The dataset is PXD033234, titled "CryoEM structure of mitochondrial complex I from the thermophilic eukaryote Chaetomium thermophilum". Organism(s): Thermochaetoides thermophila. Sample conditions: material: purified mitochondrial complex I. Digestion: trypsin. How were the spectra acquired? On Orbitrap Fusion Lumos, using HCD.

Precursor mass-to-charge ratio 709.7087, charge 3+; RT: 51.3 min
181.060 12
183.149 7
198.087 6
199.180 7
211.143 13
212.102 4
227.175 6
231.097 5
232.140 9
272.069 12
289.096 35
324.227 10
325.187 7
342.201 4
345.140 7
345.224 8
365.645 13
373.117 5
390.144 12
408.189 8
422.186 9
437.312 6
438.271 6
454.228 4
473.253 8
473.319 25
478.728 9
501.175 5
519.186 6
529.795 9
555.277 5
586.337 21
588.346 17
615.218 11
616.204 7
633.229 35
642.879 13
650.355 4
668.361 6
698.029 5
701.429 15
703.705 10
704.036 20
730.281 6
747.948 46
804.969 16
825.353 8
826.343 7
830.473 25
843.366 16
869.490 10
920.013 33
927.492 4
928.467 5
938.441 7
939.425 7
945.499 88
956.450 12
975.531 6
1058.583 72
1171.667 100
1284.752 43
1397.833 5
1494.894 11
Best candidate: C[Carbamidomethyl]QTENPLILIDEIDKLGR
Est. probability: 0.99
Other candidates: n/a
Formula: C91H155N25O31S
Explained intensity: 92%
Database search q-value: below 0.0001
From protein: Lon protease homolog, mitochondrial (PIM1, G0S8D7)
Position in protein: 663-680
Species: Chaetomium thermophilum
Neutral mass: 2126.104 Da
What each peak is:
y2: 232.140
y3: 345.224
y4: 473.319
y5: 588.346
y6: 701.429
y7: 830.473
y8: 945.499
y8^2+: 473.253
y9: 1058.583
y9^2+: 529.795
y10: 1171.667
y10^2+: 586.337
y11: 1284.752
y11^2+: 642.879
y12: 1397.833
y13: 1494.894
y13^2+: 747.948
y14^2+: 804.969
y15^2+: 869.490
y16^2+: 920.013
b2: 289.096
b3: 390.144
b4: 519.186
b5: 633.229
b6: 730.281
b7: 843.366
b8: 956.450
y8-H2O: 927.492
y8-NH3: 928.467
y17-NH3^2+: 975.531
b2-NH3: 272.069
b3-NH3: 373.117
b4-H2O: 501.175
b5-H2O: 615.218
b5-NH3: 616.204
b7-H2O: 825.353
b7-NH3: 826.343
b8-H2O: 938.441
b8-NH3: 939.425
prec-H2O^3+: 703.705
prec-NH3^3+: 704.036
int PL-CO: 183.149
int LI-CO: 199.180
int PL: 211.143
int NP: 212.102
int LI: 227.175
int TE: 231.097
int PLI: 324.227
int NPL: 325.187
int LID: 342.201
int TEN: 345.140
int PLIL: 437.312
int NPLI: 438.271
int ENPL: 454.228